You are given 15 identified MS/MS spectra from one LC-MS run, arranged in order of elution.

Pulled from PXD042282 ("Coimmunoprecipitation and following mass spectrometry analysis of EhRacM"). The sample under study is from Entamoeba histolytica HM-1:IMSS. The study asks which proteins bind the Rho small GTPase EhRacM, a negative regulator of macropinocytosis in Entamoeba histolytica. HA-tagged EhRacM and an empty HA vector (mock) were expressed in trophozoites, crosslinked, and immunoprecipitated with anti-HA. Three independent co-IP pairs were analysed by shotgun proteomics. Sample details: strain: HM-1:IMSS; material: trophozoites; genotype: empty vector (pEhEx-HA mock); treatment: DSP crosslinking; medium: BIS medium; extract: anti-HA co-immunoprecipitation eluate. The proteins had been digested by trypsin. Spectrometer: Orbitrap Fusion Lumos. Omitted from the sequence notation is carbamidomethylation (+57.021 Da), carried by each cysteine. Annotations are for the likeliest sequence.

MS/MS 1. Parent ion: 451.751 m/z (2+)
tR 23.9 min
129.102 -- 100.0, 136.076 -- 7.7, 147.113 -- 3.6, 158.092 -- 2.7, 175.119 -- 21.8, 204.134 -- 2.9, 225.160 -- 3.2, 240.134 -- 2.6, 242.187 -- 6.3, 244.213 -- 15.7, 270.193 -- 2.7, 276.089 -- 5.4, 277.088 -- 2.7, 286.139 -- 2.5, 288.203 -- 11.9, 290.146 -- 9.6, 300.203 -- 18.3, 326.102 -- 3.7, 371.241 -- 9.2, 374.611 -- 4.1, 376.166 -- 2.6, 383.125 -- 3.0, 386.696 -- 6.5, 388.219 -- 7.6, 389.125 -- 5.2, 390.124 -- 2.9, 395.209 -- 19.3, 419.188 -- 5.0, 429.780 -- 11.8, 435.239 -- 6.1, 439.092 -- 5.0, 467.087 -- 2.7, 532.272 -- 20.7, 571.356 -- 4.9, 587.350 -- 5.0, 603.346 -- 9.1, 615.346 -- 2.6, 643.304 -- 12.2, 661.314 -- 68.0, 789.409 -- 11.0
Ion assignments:
y1 +R 175.119
y2 +D 290.146
y3 +E 419.188
y4 +L 532.272
y5 +E 661.314
y6 +K 789.409
y6^2 395.209
b2 +LK 242.187
y1-NH3 158.092
y5-H2O 643.304
y6-NH3^2 386.696
b2-NH3 225.160
Leading candidate: LKELEDR
Match probability: 99%
Theoretical neutral mass: 901.4869 Da; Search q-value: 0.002; Organism: Entamoeba histolytica; Order not fixed by the main ion series: none

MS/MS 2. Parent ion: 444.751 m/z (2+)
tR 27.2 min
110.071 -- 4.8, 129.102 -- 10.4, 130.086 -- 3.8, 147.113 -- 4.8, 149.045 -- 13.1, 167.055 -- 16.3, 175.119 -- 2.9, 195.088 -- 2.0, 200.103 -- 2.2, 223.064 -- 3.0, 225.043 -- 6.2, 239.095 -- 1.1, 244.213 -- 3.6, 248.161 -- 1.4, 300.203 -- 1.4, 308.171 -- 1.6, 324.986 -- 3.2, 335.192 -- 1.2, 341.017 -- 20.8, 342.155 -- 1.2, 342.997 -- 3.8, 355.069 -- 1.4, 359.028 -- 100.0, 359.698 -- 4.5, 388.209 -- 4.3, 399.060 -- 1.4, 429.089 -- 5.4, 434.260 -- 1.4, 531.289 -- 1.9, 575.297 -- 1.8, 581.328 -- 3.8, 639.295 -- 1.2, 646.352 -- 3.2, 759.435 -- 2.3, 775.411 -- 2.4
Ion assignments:
y1 +K 147.113
y2 +T 248.161
y3 +S 335.192
y4 +V 434.260
y5 +F 581.328
y6^2 +H 359.698
y7 +G 775.411
y7^2 388.209
b3 +IGH 308.171
y1-H2O 129.102
y1-NH3 130.086
H immonium 110.071
Leading candidate: IGHFVSTK
Match probability: 90%
Theoretical neutral mass: 887.4865 Da; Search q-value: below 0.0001; Organism: Entamoeba histolytica; Order not fixed by the main ion series: none

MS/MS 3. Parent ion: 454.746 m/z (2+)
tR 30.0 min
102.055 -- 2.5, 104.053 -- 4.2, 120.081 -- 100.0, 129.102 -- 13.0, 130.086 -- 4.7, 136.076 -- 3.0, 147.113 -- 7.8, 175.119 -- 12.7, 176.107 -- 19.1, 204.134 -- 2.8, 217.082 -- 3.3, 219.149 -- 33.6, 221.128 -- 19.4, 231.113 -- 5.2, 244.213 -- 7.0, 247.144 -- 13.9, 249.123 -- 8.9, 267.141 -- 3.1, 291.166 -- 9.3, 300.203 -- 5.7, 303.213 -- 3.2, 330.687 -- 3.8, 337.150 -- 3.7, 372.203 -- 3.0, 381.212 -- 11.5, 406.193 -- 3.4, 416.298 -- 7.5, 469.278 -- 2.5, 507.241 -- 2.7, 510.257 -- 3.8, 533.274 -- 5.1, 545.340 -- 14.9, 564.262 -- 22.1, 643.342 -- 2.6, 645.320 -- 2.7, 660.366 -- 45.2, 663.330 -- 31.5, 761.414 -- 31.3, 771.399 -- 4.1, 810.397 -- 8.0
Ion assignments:
y1 +R 175.119
y2 +K 303.213
y3 +L 416.298
y4 +E 545.340
y5 +D 660.366
y5^2 330.687
y6 +T 761.414
y6^2 381.212
b2 +FT 249.123
y5-NH3 643.342
y6-H2O^2 372.203
b2-H2O 231.113
a2 221.128
internal TD 217.082
E immonium 102.055
F immonium 120.081
Leading candidate: FTDELKR
Match probability: 98%
Theoretical neutral mass: 907.4763 Da; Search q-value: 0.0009; Order not fixed by the main ion series: none
Likely co-fragmented peptide: VFVGTDSGK (2+, m/z 455.24): y1 147.113, y2 204.134, b2 247.144, y3 291.166, y4 406.193, y5 507.241, y6 564.262, y7 663.330, y8 810.397

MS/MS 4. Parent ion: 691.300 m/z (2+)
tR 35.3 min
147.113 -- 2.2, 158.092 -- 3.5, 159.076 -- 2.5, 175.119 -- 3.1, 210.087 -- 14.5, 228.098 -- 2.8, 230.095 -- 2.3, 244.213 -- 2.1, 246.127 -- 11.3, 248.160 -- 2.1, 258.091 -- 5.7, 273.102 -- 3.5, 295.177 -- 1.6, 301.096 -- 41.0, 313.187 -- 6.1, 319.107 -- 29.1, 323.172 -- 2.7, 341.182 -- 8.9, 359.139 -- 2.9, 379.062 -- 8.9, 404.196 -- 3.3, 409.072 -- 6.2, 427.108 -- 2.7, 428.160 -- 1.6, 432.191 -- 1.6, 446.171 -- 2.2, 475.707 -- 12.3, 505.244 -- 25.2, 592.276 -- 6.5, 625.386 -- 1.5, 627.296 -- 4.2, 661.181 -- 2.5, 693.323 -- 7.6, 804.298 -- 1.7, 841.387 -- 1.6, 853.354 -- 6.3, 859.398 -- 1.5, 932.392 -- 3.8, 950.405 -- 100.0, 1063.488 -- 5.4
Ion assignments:
y1 +K 147.113
y2 +T 248.160
y4 +PC 505.244
y5 +S 592.276
y6 +T 693.323
y7 +C 853.354
y8 +P 950.405
y8^2 475.707
y9 +I 1063.488
b2 +GT 159.076
b3 +C 319.107
b4 +I 432.191
y8-H2O 932.392
b3-H2O 301.096
a4 404.196
internal PC-CO 230.095
internal PC 258.091
internal PCT 359.139
internal PCTS 446.171
Leading candidate: GTCIPCTSPCTK
Match probability: 99%
Theoretical neutral mass: 1380.5836 Da; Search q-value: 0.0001; Order not fixed by the main ion series: G1-T2, P9-C10

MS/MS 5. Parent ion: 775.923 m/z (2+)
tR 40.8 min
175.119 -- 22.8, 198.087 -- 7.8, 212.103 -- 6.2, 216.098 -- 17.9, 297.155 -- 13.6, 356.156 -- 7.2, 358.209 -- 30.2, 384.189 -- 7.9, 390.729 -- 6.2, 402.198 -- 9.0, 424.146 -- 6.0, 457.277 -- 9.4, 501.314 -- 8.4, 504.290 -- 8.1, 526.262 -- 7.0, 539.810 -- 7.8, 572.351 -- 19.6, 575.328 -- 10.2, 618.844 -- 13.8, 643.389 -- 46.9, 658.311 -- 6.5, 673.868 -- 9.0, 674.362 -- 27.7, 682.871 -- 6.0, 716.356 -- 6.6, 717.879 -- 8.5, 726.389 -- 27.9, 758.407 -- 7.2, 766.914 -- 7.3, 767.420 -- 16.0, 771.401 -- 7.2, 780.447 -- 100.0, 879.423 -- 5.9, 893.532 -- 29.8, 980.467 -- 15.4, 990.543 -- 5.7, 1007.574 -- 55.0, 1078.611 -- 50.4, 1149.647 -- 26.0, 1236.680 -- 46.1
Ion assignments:
y1 +R 175.119
y4 +NLV 501.314
y5 +A 572.351
y6 +A 643.389
y7 +H 780.447
y7^2 390.729
y8 +I 893.532
y9 +N 1007.574
y9^2 504.290
y10 +A 1078.611
y10^2 539.810
y11 +A 1149.647
y11^2 575.328
y12 +S 1236.680
y12^2 618.844
y13^2 +Q 682.871
y14^2 +S 726.389
b4 402.198
b7 +AAN 658.311
b8 +I 771.401
y9-NH3 990.543
y13-H2O^2 673.868
y13-NH3^2 674.362
y14-NH3^2 717.879
b3-H2O 297.155
b4-H2O 384.189
b6-H2O 526.262
precursor-H2O^2 766.914
internal SQ-H2O 198.087
internal SQ 216.098
Leading candidate: VSQSAANIHAANLVR
Match probability: 99%
Theoretical neutral mass: 1549.8325 Da; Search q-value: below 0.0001; Order not fixed by the main ion series: N12-V14
Likely co-fragmented peptide: QDNTITYSGDVPNK (2+, m/z 776.37): y3 358.209, y4 457.277, y7 716.356, y8 879.423, y9 980.467

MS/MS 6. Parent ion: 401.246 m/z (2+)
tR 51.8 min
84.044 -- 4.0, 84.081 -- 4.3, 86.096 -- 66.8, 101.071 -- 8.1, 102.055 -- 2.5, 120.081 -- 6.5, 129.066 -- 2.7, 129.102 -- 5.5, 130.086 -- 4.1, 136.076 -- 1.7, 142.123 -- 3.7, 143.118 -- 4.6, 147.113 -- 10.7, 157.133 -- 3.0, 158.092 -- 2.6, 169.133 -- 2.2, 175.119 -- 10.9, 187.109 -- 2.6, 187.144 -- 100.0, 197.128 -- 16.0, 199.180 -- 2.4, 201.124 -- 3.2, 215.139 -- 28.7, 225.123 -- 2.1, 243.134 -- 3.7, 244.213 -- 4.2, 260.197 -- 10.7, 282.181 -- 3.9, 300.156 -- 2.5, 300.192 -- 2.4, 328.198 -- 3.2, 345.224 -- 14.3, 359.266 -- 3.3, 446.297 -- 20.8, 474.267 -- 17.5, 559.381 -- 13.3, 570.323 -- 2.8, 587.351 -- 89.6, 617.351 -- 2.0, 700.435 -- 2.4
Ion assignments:
y1 +R 175.119
y3 +GL 345.224
y4 +E 474.267
y5 +L 587.351
y6 +I 700.435
b2 +TI 215.139
y1-NH3 158.092
y3-NH3 328.198
y5-NH3 570.323
b2-H2O 197.128
a2 187.144
internal LE-H2O 225.123
internal LE 243.134
internal LEG 300.156
E-H2O immonium 84.044
L/I immonium 86.096
E immonium 102.055
Leading candidate: TILEGLR
Match probability: 99%
Theoretical neutral mass: 800.4756 Da; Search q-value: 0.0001; Organism: Entamoeba histolytica; Order not fixed by the main ion series: G5-L6

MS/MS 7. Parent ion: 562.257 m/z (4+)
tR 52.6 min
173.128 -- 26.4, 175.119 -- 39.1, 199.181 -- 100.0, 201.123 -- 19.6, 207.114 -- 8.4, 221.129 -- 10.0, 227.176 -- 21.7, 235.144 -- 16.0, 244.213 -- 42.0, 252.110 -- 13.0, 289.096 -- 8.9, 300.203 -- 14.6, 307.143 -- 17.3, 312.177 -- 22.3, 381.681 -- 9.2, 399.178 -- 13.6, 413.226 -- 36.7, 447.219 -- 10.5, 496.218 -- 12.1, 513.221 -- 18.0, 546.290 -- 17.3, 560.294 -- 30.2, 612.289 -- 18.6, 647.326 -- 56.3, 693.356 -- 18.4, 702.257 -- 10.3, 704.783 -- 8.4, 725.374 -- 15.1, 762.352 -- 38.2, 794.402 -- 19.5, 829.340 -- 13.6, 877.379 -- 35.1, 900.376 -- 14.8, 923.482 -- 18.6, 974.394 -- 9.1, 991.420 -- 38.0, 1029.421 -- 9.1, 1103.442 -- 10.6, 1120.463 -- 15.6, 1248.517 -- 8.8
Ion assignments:
y1 +R 175.119
y2 +H 312.177
y3 +T 413.226
y3^2 207.114
y4 +F 560.294
y5 +S 647.326
y6 +D 762.352
y6^2 381.681
y7 +D 877.379
y8 +N 991.420
y8^2 496.218
y9 +E 1120.463
y11 +GA 1248.517
y12^2 +C 704.783
b2 +II 227.176
y8-NH3 974.394
y9-NH3 1103.442
a2 199.181
internal HN 252.110
internal CGA 289.096
internal NFH 399.178
internal NFHN 513.221
Leading candidate: IINFHNVCGAENDDSFTHR
Match probability: 99%
Theoretical neutral mass: 2244.9971 Da; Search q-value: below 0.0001; Organism: Entamoeba histolytica; Order not fixed by the main ion series: N3-V7, G9-A10

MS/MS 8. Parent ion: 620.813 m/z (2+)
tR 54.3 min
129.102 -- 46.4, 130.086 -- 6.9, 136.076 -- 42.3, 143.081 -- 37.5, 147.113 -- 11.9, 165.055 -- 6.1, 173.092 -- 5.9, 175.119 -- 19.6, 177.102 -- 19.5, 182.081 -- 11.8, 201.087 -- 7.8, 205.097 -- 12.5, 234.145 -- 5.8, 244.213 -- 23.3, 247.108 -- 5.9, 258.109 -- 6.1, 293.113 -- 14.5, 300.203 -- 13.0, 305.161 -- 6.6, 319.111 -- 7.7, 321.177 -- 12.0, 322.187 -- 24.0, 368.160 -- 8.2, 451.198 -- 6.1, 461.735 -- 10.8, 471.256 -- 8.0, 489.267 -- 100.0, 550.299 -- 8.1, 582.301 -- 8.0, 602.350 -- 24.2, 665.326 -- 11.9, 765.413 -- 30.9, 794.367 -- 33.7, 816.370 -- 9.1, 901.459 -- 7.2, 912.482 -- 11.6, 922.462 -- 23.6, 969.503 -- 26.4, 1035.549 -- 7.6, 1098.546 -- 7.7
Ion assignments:
y1 +K 147.113
y2 +S 234.145
y3 +S 321.177
y5 +PA 489.267
y6 +L 602.350
y7 +Y 765.413
y8 +F 912.482
y9 +G 969.503
y10 +E 1098.546
b2 +AA 143.081
y1-H2O 129.102
y1-NH3 130.086
y5-H2O 471.256
internal AE-CO 173.092
internal GF-CO 177.102
internal AE 201.087
internal GF 205.097
internal AEG 258.109
internal GFY 368.160
Y immonium 136.076
Leading candidate: AAEGFYLPASSK
Match probability: 99%
Theoretical neutral mass: 1239.6136 Da; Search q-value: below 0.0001; Organism: Entamoeba histolytica; Order not fixed by the main ion series: P8-A9

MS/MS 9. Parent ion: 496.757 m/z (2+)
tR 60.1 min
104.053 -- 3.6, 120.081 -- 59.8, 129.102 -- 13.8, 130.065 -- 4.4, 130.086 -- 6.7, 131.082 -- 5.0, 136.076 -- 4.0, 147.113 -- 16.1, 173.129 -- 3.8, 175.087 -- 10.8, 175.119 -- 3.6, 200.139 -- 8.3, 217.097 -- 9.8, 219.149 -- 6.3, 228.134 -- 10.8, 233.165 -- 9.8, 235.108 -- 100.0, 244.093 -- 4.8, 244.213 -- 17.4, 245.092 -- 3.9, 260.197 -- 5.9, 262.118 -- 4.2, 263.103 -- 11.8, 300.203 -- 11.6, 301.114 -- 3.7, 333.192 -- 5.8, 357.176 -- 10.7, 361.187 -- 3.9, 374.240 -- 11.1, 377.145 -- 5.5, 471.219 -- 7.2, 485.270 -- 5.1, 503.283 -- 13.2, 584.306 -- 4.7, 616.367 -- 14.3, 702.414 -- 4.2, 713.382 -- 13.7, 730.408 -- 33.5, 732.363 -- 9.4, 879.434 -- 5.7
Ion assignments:
y1 +K 147.113
y2 +I 260.197
y3 +N 374.240
y4 +E 503.283
y5 +L 616.367
y6 +N 730.408
b2 +DF 263.103
b3 +N 377.145
y1-H2O 129.102
y1-NH3 130.086
y4-H2O 485.270
y6-NH3 713.382
b2-H2O 245.092
a2 235.108
internal NL-CO 200.139
internal NL 228.134
internal EN 244.093
internal FN 262.118
internal NLE 357.176
internal NLEN 471.219
F immonium 120.081
Leading candidate: DFNLENIK
Match probability: 99%
Theoretical neutral mass: 991.4975 Da; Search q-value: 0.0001; Organism: Entamoeba histolytica; Order not fixed by the main ion series: D1-F2

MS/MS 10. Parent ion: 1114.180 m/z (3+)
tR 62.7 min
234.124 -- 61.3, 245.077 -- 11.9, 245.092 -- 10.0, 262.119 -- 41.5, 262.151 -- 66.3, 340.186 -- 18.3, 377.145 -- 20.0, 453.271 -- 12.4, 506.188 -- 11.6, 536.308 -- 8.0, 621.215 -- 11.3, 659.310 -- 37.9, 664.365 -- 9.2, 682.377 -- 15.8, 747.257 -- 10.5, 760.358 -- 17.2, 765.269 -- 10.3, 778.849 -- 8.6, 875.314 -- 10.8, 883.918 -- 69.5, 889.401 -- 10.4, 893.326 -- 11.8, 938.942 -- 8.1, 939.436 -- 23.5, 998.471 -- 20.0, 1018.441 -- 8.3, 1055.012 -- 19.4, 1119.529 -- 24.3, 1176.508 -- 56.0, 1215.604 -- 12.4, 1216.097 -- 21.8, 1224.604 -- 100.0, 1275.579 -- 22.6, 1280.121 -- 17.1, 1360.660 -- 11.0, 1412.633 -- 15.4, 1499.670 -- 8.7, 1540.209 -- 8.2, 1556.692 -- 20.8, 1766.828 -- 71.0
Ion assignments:
y2 +SR 262.151
y6 659.310
y7 +T 760.358
y8 +E 889.401
y9 +E 1018.441
y11 +GT 1176.508
y12 +V 1275.579
y13 +H 1412.633
y14 +S 1499.670
y15 +G 1556.692
y15^2 778.849
y17 +PL 1766.828
y17^2 883.918
y19^2 +TQ 998.471
y20^2 +L 1055.012
y21^2 +E 1119.529
y23^2 +PI 1224.604
y26^2 +GSQ 1360.660
b2 +NF 262.119
b3 +D 377.145
b4 +E 506.188
b5 +D 621.215
b7 +GS 765.269
b8 +Q 893.326
y18-H2O^2 938.942
y18-NH3^2 939.436
y23-H2O^2 1215.604
y23-NH3^2 1216.097
y24-NH3^2 1280.121
b2-NH3 245.092
b7-H2O 747.257
b8-H2O 875.314
a2 234.124
internal DE 245.077
internal PIE 340.186
internal PIEL 453.271
internal PIELTQ 682.377
Leading candidate: NFDEDGSQPIELTQPLGSHVGTEETPANDSR
Match probability: 99%
Theoretical neutral mass: 3339.5127 Da; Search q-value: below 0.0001; Organism: Entamoeba histolytica; Order not fixed by the main ion series: N1-F2, G6-S7, P9-I10, T13-Q14, P15-L16, G21-T22, P26-D29, S30-R31

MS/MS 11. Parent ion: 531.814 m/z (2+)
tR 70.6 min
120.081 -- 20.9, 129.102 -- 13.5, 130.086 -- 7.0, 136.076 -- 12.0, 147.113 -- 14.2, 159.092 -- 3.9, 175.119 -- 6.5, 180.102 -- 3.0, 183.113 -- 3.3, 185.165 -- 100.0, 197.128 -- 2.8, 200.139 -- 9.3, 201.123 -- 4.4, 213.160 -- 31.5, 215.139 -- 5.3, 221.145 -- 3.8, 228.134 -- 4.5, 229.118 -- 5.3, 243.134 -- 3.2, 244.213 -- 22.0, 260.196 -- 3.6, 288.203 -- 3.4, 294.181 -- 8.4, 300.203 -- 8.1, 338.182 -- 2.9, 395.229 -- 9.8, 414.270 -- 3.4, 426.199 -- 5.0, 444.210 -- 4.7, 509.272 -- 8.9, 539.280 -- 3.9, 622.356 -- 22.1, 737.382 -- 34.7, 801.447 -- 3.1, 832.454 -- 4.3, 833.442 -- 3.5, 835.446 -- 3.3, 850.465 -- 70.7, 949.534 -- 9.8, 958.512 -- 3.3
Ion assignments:
y1 +K 147.113
y2 +F 294.181
y3 +T 395.229
y4 +N 509.272
y5 +L 622.356
y6 +D 737.382
y7 +I 850.465
y8 +V 949.534
b2 +LV 213.160
y1-H2O 129.102
y1-NH3 130.086
y7-H2O 832.454
y7-NH3 833.442
a2 185.165
internal LN-CO 200.139
internal ID-CO 201.123
internal LN 228.134
internal ID 229.118
internal DLNT 444.210
F immonium 120.081
Leading candidate: LVIDLNTFK
Match probability: 99%
Theoretical neutral mass: 1061.6121 Da; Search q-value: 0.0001; Organism: Entamoeba histolytica; Order not fixed by the main ion series: none

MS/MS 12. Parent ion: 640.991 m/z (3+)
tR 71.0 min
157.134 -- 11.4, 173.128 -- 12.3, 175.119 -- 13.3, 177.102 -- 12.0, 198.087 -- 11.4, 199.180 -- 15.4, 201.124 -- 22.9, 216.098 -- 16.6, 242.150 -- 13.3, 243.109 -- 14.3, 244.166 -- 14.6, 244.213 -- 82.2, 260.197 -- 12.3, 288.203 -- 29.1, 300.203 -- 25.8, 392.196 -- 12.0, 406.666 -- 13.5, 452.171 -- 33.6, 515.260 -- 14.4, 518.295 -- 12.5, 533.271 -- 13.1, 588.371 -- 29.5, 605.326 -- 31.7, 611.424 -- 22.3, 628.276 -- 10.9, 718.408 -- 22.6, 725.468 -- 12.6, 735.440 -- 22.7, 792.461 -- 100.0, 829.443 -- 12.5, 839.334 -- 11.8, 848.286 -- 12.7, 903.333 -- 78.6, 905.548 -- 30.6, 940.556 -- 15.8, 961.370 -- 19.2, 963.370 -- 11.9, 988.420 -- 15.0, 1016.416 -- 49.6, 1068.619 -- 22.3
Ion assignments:
y2 +IK 260.197
y6 588.371
y7 +F 735.440
y8 +G 792.461
y9 +I 905.548
b5 628.276
b7 +CD 903.333
b7^2 452.171
b8 +I 1016.416
y7-NH3 718.408
b7-CH4SO 839.334
a8 988.420
internal GSA-H2O 198.087
internal GSA 216.098
Leading candidate: LEHTM[+15.9949]CDIIGFGSALIK
Match probability: 90%
Theoretical neutral mass: 1919.9485 Da; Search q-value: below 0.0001; Organism: Entamoeba histolytica; Order not fixed by the main ion series: L1-M5, C6-D7, G12-L15, I16-K17

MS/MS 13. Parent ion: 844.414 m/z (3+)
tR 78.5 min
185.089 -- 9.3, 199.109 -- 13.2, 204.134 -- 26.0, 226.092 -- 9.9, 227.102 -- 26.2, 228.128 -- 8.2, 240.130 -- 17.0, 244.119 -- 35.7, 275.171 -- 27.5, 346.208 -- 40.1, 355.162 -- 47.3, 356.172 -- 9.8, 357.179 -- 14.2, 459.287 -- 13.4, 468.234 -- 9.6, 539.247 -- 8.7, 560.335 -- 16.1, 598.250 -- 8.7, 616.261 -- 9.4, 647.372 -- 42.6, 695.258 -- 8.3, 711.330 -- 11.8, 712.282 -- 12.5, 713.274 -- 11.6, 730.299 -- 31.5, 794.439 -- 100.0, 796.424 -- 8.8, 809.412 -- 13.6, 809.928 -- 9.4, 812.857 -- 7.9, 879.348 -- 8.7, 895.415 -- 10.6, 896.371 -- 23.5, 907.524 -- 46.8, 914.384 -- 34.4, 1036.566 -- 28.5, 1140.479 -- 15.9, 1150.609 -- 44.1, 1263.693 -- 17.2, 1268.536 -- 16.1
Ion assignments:
y2 +GK 204.134
y3 +A 275.171
y4 +A 346.208
y5 +I 459.287
y6 +T 560.335
y7 +S 647.372
y8 +F 794.439
y9 +I 907.524
y10 +E 1036.566
y11 +N 1150.609
y12 +L 1263.693
b5 616.261
b6 +N 730.299
b8 +PS 914.384
b10 +PE 1140.479
b11 +Q 1268.536
b14^2 +LNE 812.857
b3-NH3 355.162
b5-H2O 598.250
b6-H2O 712.282
b6-NH3 713.274
b8-H2O 896.371
internal PE-CO 199.109
internal PE 227.102
internal LNE 357.179
internal PSPEQ 539.247
internal PEQLNE 711.330
Leading candidate: EKNDENPSPEQLNEIFSTIAAGK
Match probability: 99%
Theoretical neutral mass: 2530.2187 Da; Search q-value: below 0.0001; Organism: Entamoeba histolytica; Order not fixed by the main ion series: E1-E5, P7-S8, P9-E10, G22-K23

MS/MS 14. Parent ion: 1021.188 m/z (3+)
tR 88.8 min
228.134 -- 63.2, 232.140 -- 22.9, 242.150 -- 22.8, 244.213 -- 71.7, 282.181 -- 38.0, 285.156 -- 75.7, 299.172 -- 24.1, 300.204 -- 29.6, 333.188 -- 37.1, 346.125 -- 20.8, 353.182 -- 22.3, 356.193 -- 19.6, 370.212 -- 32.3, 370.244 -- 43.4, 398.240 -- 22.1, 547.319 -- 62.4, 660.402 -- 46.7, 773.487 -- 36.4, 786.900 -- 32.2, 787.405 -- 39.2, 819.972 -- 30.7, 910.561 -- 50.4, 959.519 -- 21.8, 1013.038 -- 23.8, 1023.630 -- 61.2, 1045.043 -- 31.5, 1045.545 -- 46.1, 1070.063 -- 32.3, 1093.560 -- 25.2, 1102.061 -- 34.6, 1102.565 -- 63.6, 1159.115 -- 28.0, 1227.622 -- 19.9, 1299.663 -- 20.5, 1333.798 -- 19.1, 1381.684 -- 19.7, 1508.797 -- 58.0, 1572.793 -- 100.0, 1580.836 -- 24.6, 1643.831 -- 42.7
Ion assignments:
y2 +GR 232.140
y3 +T 333.188
y5 +TI 547.319
y6 +I 660.402
y7 +L 773.487
y9 +LH 1023.630
y14^2 819.972
y18^2 1045.043
y19^2 +N 1102.061
y24^2 1381.684
y12-CH4SO 1333.798
y18-CH4SO^2 1013.038
y19-CH4SO^2 1070.063
b3-H2O 282.181
internal LNG 285.156
internal TDE 346.125
internal LQN 356.193
y18^2 isotope 1045.545
y19^2 isotope 1102.565
Leading candidate: LSVTTDELNGDYDLQNM[+15.9949]ILHLITITGR
Match probability: 90%
Theoretical neutral mass: 3060.5438 Da; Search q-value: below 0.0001; Organism: Entamoeba histolytica; Order not fixed by the main ion series: L1-V3, T4-L8, G10-D13, L14-I18, L19-H20, T23-I24, G26-R27

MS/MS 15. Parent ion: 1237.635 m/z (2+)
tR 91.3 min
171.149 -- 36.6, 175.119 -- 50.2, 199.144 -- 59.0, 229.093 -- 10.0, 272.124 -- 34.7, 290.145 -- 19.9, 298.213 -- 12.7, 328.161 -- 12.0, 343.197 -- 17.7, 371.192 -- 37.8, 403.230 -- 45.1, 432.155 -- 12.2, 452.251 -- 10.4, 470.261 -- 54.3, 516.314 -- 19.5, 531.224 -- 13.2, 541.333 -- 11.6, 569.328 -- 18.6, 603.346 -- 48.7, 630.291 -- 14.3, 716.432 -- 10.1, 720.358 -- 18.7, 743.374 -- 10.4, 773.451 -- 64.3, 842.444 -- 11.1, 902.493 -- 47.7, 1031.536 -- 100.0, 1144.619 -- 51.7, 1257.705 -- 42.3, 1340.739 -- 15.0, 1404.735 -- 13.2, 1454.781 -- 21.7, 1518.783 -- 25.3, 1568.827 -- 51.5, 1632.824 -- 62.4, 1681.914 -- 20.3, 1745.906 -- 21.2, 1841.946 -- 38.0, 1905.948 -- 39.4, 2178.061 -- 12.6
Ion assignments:
y1 +R 175.119
y2 +D 290.145
y3 +L 403.230
y4 +I 516.314
y5 +S 603.346
y6 +L 716.432
y7 +G 773.451
y8 +E 902.493
y9 +E 1031.536
y10 +I 1144.619
y11 +L 1257.705
y12 +M[+15.9949] 1404.735
y13 +N 1518.783
y14 +N 1632.824
y15 +I 1745.906
y16 +C 1905.948
b2 +VV 199.144
b3 +V 298.213
b5 +GD 470.261
b6 +V 569.328
b8 +CI 842.444
y12-CH4SO 1340.739
y13-CH4SO 1454.781
y14-CH4SO 1568.827
y15-CH4SO 1681.914
y16-CH4SO 1841.946
b5-H2O 452.251
a2 171.149
a6 541.333
internal NN 229.093
internal VGD 272.124
internal VVGD 371.192
internal GDVC 432.155
Leading candidate: VVVGDVCINNM[+15.9949]LIEEGLSILDR
Match probability: 99%
Theoretical neutral mass: 2473.2556 Da; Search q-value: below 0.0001; Organism: Entamoeba histolytica; Order not fixed by the main ion series: G4-D5